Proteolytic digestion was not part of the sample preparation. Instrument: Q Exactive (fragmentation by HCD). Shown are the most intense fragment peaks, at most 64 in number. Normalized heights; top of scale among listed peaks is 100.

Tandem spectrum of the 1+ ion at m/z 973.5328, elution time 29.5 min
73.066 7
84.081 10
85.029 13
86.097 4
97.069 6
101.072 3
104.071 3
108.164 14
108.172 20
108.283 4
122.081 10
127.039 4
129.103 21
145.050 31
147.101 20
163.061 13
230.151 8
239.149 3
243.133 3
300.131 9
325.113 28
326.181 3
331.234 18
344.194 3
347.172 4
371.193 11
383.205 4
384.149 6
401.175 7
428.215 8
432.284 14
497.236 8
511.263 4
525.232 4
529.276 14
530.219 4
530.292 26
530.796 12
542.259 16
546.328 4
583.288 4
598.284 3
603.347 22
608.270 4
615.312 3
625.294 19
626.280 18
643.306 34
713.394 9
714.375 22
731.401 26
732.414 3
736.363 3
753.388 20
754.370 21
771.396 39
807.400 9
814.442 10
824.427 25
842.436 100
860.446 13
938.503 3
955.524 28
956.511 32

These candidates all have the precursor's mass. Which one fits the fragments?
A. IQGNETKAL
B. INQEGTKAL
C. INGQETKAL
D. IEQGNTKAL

Option D, IEQGNTKAL.

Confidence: near certain, 99%
Explained peaks: 84.081 is imm K-NH3, 86.097 is imm L/I, 101.072 is imm Q, 230.151 is int. TK, 243.133 is b_2, 300.131 is int. QGN, 326.181 is int. NTK-H2O, 331.234 is y_3, 344.194 is int. NTK, 371.193 is b_3, 428.215 is b_4, 432.284 is y_4, 525.232 is b_5-NH3, 542.259 is b_5, 546.328 is y_5, 603.347 is y_6, 615.312 is a_6, 625.294 is b_6-H2O, 626.280 is b_6-NH3, 643.306 is b_6, 713.394 is y_7-H2O, 714.375 is y_7-NH3, 731.401 is y_7, 753.388 is b_7-H2O, 754.370 is b_7-NH3, 771.396 is b_7, 814.442 is a_8, 824.427 is b_8-H2O, 842.436 is b_8, 860.446 is y_8, 955.524 is p-H2O, 956.511 is p-NH3